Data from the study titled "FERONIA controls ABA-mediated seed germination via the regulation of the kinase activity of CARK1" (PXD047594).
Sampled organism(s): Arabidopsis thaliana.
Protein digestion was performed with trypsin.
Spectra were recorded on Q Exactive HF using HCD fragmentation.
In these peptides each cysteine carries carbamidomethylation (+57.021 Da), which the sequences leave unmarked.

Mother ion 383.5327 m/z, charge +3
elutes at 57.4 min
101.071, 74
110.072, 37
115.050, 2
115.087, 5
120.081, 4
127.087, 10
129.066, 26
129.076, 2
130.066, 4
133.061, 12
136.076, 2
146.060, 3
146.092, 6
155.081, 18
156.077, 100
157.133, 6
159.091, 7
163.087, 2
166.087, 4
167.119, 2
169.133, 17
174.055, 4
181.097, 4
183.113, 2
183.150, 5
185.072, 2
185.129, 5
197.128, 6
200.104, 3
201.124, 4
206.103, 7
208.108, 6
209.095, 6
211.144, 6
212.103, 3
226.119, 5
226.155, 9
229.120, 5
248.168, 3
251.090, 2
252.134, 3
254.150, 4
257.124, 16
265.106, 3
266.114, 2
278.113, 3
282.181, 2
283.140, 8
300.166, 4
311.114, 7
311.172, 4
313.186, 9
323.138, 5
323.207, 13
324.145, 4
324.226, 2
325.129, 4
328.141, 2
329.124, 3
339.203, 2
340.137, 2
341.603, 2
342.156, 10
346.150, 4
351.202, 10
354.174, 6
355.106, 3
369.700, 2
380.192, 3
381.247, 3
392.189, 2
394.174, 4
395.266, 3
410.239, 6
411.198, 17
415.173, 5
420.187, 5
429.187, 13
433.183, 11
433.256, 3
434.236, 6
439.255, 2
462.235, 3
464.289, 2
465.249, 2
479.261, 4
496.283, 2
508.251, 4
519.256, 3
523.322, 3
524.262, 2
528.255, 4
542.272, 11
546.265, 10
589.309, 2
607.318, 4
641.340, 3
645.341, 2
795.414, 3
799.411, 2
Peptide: GAQPGPVLSWH
Certainty: secure, 99%
Mods: none; Calculated mass: 1147.5774 Da; Precursor mass error: -1.0 ppm; Backbone bonds with an ion: 9 of 10; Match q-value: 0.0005; Protein's organism: Arabidopsis thaliana; Precursor neutral mass: 1147.576 Da; Order taken from the database: G1-A2
Peak assignments: 156.08 [y1], 342.16 [y2], 429.19 [y3], 542.27 [y4], 641.34 [y5], 369.70 [y6++], 795.41 [y7], 129.07 [b2], 257.12 [b3], 354.17 [b4], 411.20 [b5], 508.25 [b6], 607.32 [b7], 324.15 [y2-H2O], 524.26 [y4-H2O], 394.17 [b5-NH3], 589.31 [b7-H2O], 101.07 [a2], 127.09 [int(PG-CO)], 155.08 [int(PG)], 169.13 [int(PV-CO)], 183.11 [int(LS-H2O)], 197.13 [int(PV)], 200.10 [int(AQ)], 201.12 [int(LS)], 226.12 [int(QP)], 252.13 [int(PGP)], 254.15 [int(GPV)], 283.14 [int(QPG)], 351.20 [int(PGPV)], 380.19 [int(QPGP)], 464.29 [int(PGPVL)], 110.07 [imm. H], 159.09 [imm. W]